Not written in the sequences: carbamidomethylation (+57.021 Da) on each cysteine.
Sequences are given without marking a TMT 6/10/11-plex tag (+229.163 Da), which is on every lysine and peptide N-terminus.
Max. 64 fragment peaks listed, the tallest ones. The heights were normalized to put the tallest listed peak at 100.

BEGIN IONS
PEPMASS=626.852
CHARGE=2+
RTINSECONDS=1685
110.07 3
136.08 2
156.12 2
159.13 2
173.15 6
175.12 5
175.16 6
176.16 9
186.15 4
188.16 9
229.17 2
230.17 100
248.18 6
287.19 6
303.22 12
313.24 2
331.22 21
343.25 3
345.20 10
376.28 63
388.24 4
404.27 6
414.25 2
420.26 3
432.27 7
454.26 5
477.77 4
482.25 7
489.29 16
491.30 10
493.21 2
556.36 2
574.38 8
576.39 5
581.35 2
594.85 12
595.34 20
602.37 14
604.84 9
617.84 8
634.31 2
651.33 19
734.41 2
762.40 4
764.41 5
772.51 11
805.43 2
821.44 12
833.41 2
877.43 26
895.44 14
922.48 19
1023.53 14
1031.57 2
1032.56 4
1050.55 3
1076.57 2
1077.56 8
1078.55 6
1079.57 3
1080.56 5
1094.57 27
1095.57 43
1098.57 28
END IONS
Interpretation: TTGICDK
How sure: almost certain, 99%
Modified residues: only the fixed ones
Calculated monoisotopic mass: 1251.6899 Da
Share of listed intensity explained: 52%
Bonds covered: 6 of 6
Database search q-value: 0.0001
Protein match: Target of EGR1 protein 1 (Toe1, Q9D2E2)
Protein positions: 297-303
Precursor neutral mass: 1251.689 Da
Residues the ladder does not order: none
Peak identities: {"230.17": "whole tag", "303.22": "a(1)", "331.22": "b(1)", "376.28": "y(1)", "404.27": "a(2)", "414.25": "b(2)-H2O", "432.27": "b(2)", "489.29": "b(3)", "491.30": "y(2)", "574.38": "a(4)", "602.37": "b(4)", "617.84": "parent-H2O++", "651.33": "y(3)", "734.41": "a(5)", "762.40": "b(5)", "764.41": "y(4)", "821.44": "y(5)", "877.43": "b(6)", "922.48": "y(6)"}

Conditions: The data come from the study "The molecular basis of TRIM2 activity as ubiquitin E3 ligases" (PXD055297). Species listed for the study: Homo sapiens and Mus musculus. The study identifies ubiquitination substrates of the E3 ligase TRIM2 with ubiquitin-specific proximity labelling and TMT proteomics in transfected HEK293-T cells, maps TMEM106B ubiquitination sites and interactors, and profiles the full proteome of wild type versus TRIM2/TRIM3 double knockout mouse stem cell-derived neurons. enzyme=trypsin. Spectra were acquired by HCD fragmentation.